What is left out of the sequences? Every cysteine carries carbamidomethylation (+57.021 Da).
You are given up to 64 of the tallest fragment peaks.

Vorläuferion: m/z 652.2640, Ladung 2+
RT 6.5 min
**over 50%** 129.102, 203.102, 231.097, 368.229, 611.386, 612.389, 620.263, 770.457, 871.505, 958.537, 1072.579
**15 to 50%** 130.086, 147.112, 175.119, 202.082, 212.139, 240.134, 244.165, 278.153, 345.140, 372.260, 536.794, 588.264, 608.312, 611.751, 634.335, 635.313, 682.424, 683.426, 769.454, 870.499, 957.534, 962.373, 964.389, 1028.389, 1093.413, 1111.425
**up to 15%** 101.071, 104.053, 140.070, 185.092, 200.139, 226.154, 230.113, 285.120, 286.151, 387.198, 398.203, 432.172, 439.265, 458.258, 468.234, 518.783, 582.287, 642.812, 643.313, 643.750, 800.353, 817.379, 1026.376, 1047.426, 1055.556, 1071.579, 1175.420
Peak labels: y1 +K = 147.11, y2 +M = 278.15, y8 = 1028.39, y9 +M[Oxidation] = 1175.42, b8 = 1026.38, y1-18 = 129.10, y1-17 = 130.09, y8-64 = 964.39, y9-64 = 1111.43, b2-64 = 212.14, b8-64 = 962.37, b9-64 = 1093.41, parent-64^2+ = 620.26, parent-17^2+ = 643.75, imm M = 104.05
Likeliest peptide: KM[Oxidation]SEM[Oxidation]EEEMK, probability 90%
Mods: oxidation on M2 and oxidation on M5 | Formula: C50H86N12O22S3 | Error: -0.6 ppm | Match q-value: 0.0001 | Organism: Homo sapiens | Residues the ladder does not order: S3-E8
Probable second peptide in the scan: TENSTSAPAAKPK, 2+, precursor 651.34. Ions: b2 = 231.10, y2 = 244.17, b3 = 345.14, y3 = 372.26, b4 = 432.17, y6 = 611.39, y7 = 682.42, y8 = 769.45, y9 = 870.50, y10 = 957.53, y11 = 1071.58

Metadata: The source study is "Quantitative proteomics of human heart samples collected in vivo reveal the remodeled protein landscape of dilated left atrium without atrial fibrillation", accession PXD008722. The sample comes from Homo sapiens. Sample details: material: right atrium biopsy; clinical group: mitral valve regurgitation; fraction: 3. The proteins had been digested by trypsin. Note that the data were acquired on Q Exactive with HCD fragmentation.